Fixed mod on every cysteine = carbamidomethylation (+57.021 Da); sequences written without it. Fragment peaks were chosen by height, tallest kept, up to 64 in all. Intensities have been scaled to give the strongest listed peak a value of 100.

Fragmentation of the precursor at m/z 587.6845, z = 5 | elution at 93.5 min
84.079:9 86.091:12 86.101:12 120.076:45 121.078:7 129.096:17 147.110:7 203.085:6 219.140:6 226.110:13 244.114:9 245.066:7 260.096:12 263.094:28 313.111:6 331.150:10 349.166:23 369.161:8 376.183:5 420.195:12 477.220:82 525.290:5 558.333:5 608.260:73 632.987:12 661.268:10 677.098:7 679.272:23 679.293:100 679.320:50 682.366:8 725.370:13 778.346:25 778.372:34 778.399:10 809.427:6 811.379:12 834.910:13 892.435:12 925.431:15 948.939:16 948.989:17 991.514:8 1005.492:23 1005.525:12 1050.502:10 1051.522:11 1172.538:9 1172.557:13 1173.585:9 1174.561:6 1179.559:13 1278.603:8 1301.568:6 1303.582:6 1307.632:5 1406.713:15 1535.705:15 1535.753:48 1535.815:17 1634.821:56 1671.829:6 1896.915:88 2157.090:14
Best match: IDKPAAEPDRVVDEVFDLFVAMGASDK
Probability correct: 0.90
PTMs: none
Explained intensity: 49%
Backbone bonds with an ion: 13 of 26
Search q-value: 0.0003
Neutral mass: 2933.386 Da
Residues the ladder does not order: I1-A5, A6-E7, P8-D13, F16-D17, G23-A24, S25-D26
Fragment annotation: 84.079: immonium K-NH3 | 147.110: y1 | 331.150: y7-H2O++ | 349.166: y3 | 376.183: int(EVF) | 477.220: y5 | 525.290: b5 | 608.260: y6 | 632.987: b17+++ | 679.320: y7 | 725.370: b7 | 778.372: y8 | 925.431: y9 | 948.989: b17++ | 1005.525: b18++ | 1406.713: b13 | 1535.753: b14 | 1634.821: b15 | 1896.915: b17 | 2157.090: b19

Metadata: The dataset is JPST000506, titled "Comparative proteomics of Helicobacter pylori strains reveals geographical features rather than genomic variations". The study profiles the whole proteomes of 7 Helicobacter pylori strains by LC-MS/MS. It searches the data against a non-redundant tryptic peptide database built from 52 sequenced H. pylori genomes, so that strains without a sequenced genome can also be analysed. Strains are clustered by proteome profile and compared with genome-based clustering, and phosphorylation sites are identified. Experimental condition: organism: Helicobacter pylori. Enzyme used for proteolysis: trypsin.